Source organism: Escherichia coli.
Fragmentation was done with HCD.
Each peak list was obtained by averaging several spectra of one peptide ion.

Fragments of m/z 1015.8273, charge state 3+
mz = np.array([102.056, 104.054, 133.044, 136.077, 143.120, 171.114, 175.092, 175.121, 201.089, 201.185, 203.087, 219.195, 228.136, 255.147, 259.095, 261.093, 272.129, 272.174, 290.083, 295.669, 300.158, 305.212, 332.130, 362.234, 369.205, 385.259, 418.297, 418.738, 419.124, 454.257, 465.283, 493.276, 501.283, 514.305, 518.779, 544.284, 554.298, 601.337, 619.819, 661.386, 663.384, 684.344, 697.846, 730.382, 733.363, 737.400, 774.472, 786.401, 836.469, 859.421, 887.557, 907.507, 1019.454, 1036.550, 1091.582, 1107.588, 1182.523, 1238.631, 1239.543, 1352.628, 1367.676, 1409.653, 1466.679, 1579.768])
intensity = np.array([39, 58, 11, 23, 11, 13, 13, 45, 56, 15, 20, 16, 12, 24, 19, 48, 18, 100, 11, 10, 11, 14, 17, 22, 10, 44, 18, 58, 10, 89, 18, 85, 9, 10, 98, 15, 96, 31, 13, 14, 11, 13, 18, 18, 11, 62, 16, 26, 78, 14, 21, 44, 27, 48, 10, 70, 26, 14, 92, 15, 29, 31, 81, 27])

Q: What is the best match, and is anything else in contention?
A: [+304.2054]-GMPFVAEAMEVLGGIGYC[+57.0215]EESELPR
Posterior probability: 99%

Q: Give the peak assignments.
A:
| m/z | ion |
|---|---|
| 175.121 | y1 |
| 272.174 | y2 |
| 385.259 | y3 |
| 514.305 | y4 |
| 601.337 | y5 |
| 730.382 | y6 |
| 859.421 | y7 |
| 1019.454 | y8 |
| 1182.523 | y9 |
| 1239.543 | y10 |
| 1352.628 | y11 |
| 1409.653 | y12 |
| 1466.679 | y13 |
| 362.234 | b1 |
| 493.276 | b2 |
| 737.400 | b4 |
| 836.469 | b5 |
| 907.507 | b6 |
| 1036.550 | b7 |
| 1107.588 | b8 |
| 1238.631 | b9 |
| 1367.676 | b10 |
| 255.147 | y2-NH3 |
| 465.283 | a2 |
| 143.120 | internal VA-CO |
| 171.114 | internal VA |
| 175.092 | internal AM-CO |
| 201.089 | internal AE |
| 203.087 | internal AM |
| 228.136 | internal LGG |
| 259.095 | internal EE |
| 261.093 | internal ME |
| 272.129 | internal AEA |
| 290.083 | internal C[+57.0215]E |
| 300.158 | internal VAE |
| 332.130 | internal EAM |
| 419.124 | internal C[+57.0215]EE |
| 544.284 | internal PFVAE |
| 102.056 | imm(E) |
| 104.054 | imm(M) |
| 133.044 | imm(C(cam)) |
| 136.077 | imm(Y) |
| 305.212 | tag ion |

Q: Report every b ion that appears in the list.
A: b1, b2, b4, b5, b6, b7, b8, b9 and b10.

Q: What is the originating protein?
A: Putative acyl-CoA dehydrogenase AidB (aidB, P33224), residues 389 to 413.

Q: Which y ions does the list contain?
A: y1, y2, y3, y4, y5, y6, y7, y8, y9, y10, y11, y12 and y13.